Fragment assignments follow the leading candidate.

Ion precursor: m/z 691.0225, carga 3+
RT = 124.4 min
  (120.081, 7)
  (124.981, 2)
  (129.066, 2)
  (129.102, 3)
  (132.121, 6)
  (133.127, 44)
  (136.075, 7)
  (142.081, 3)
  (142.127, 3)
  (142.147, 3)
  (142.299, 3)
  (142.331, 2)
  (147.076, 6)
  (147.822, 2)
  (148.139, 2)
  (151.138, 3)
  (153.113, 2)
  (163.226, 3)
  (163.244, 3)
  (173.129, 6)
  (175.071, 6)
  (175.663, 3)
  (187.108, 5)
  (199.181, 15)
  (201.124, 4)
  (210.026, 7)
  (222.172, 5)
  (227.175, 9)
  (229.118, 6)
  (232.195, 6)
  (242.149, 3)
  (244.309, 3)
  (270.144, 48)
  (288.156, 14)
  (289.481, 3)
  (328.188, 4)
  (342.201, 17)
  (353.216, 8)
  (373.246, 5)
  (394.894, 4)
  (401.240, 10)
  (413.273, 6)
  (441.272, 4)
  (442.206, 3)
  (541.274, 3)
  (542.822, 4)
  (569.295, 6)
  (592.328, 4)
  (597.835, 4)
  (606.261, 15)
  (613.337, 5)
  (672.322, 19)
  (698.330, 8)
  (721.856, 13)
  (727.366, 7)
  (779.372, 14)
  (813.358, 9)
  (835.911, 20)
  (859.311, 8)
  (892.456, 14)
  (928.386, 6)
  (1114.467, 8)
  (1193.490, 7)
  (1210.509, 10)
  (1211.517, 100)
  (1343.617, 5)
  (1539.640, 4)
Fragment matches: 133.13 y1-H2O+, 147.08 a2+, 151.14 y1+, 173.13 int(SI-CO), 175.07 b2+, 199.18 int(IL-CO), 201.12 int(SI), 222.17 y2+, 227.18 int(IL), 229.12 int(LD), 232.20 int(VK[+4.0251]), 270.14 b3-H2O+, 288.16 b3+, 328.19 int(LDV), 342.20 int(LLD), 353.22 y3+, 373.25 a4+, 401.24 b4+, 441.27 int(LLDV), 569.30 y5+, 606.26 y10++, 672.32 y11++, 698.33 y6+, 721.86 y12++, 779.37 y13++, 813.36 y7+, 835.91 y14++, 892.46 y15++, 928.39 y8+, 1114.47 y9+, 1193.49 y10-H2O+, 1211.52 y10+
Likeliest peptide: SSILLDVK[+4.0251]PWDDETDMAK[+4.0251]
Certainty: 99%
PTMs: a SILAC label on K8 and a SILAC label on K18
Cleavages seen: 15 of 17
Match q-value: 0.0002
Measured neutral mass: 2070.046 Da

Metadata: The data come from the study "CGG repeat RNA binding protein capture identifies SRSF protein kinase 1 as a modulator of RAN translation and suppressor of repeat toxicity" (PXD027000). The sample originates from Homo sapiens. Triplex SILAC HEK293T, PP7-tagged RNA baits captured with PCP-3xFLAG on M2 FLAG beads; on-bead DTT reduction and trypsin digestion; 50 cm PepMap C18 nano-LC, 180 min gradient; Orbitrap Fusion. Experimental condition: strain: HEK293T; material: cells; extract: FLAG pull-down of PP7-tagged RNA. Proteolytic enzyme: trypsin. For these measurements the instrument was Orbitrap Fusion and fragmentation was done by HCD.